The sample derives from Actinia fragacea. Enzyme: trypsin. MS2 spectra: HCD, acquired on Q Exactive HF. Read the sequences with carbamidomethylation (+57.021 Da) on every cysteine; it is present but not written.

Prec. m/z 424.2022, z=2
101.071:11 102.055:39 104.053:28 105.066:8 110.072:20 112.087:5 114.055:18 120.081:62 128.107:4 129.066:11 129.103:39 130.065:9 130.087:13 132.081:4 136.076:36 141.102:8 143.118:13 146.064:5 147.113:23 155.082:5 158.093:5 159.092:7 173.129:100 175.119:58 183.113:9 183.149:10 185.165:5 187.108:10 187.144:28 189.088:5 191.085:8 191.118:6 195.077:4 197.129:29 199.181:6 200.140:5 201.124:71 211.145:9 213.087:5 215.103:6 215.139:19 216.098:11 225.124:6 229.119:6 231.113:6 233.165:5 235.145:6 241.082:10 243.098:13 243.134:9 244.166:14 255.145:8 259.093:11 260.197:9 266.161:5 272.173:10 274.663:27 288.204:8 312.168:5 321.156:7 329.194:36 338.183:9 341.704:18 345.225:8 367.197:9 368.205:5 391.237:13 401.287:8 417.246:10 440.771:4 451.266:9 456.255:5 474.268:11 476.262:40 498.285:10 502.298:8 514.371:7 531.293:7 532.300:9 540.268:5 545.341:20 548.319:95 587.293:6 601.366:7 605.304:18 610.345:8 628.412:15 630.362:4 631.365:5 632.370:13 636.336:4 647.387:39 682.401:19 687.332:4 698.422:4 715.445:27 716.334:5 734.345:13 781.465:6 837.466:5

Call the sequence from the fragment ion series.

The neutral mass calculated from the precursor m/z 424.2022 and charge 2+ is 846.390 Da.

y ions read from the C-terminal end; the starting point is water plus a proton (19.018):
y1 175.119: +156.101 = R
y2 272.173: +97.054 = P
y3 329.194: +57.021 = G
y4 476.262: +147.068 = F
y5 605.304: +129.042 = E
y6 734.345: +129.041 = E
What remains between the final y ion and the whole peptide (MH+)? 113.05 = A with the terminal +42.01

Start at 1.007 (a proton) and follow the b series from the N-terminus:
b1 114.055: +113.048 = A with the terminal +42.01
b2 243.098: +129.043 = E

The peptide assignment is [+42.0106]-AEEFGPR, for which the calculated mass is 846.387 Da.

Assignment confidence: 99%
Assigned peaks: imm(E) (102.055) | imm(R-NH3) (112.087) | b1 (114.055) | imm(F) (120.081) | y1-NH3 (158.093) | y1 (175.119) | a2 (215.103) | b2 (243.098) | y2-NH3 (255.145) | y2 (272.173) | y3-NH3 (312.168) | y3 (329.194) | y4 (476.262) | y5-H2O (587.293) | y5 (605.304) | y6-H2O (716.334) | y6 (734.345)